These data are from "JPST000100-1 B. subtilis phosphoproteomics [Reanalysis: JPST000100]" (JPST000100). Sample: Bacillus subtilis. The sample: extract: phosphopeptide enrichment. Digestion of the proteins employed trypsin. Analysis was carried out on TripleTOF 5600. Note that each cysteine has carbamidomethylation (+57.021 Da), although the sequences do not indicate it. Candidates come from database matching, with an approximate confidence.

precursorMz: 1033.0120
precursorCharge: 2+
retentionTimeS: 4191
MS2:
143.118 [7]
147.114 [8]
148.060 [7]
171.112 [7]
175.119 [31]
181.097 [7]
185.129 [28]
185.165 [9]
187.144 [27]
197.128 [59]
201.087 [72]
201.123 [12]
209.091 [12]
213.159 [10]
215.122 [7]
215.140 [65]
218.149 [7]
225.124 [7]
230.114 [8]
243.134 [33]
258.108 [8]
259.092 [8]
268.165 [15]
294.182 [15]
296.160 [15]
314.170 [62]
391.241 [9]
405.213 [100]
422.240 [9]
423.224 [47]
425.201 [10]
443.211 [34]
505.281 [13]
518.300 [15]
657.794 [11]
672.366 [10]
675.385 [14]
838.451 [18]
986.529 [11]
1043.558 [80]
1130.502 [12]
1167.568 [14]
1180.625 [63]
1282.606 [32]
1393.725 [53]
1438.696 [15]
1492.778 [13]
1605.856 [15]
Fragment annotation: 147.114 y1 +K, 391.241 y3 +ML, 505.281 y4 +N, 675.385 y6 +GL, 838.451 y7 +Y, 1167.568 y10 +AEE, 1282.606 y11 +D, 1438.696 y13 +GV, 243.134 b2 +EL, 314.170 b3 +A, 443.211 b4 +E, 225.124 b2-H2O, 296.160 b3-H2O, 425.201 b4-H2O, 215.140 a2
Candidate sequences:
* ELAEIAGVDAEEYGLNMLK, probability 99%
Modifications: none | Molecular formula: C90H145N21O32S | Calculated mass: 2064.0085 Da | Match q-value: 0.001 | Protein: Manganese-dependent inorganic pyrophosphatase (ppaC, P37487) | Taxon: Bacillus subtilis | Precursor neutral mass: 2064.009 Da